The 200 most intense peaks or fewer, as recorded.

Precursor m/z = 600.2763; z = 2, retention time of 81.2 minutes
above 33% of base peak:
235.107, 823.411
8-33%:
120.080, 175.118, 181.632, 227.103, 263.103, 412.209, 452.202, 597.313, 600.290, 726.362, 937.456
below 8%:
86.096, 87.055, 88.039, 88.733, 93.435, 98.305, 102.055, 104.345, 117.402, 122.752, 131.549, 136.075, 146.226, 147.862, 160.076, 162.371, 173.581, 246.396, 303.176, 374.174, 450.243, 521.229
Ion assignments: 175.118 [y(1)+ +R], 303.176 [y(2)+ +Q], 450.243 [y(3)+ +F], 597.313 [y(4)+ +F], 726.362 [y(5)+ +E], 823.411 [y(6)+ +P], 412.209 [y(6)++], 937.456 [y(7)+ +N], 263.103 [b(2)+ +DF], 88.039 [a(1)+], 235.107 [a(2)+], 227.103 [PE internal], 374.174 [PEF internal], 87.055 [imm. N], 102.055 [imm. E], 120.080 [imm. F]
Likeliest peptide: DFNPEFFQR - 99%
PTMs: none | Precursor error: -2.2 ppm | Intensity explained: 76% | Bond coverage: 7 of 8 | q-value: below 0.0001 | Measured neutral mass: 1198.538 Da | Residues the ladder does not order: D1-F2

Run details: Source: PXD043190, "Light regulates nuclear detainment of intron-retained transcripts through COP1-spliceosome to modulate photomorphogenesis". The material is from Arabidopsis thaliana. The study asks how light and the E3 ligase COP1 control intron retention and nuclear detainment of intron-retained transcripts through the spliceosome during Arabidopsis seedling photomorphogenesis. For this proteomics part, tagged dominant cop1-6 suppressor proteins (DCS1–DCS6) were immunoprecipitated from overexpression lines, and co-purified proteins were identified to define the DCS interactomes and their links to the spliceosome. Recorded for this sample: genotype: DCS2 overexpression (YFP tag); treatment: immunoprecipitation bait DCS2 (YFP tag). Cleavage enzyme: trypsin. Mass spectrometer Orbitrap Fusion, fragmentation HCD.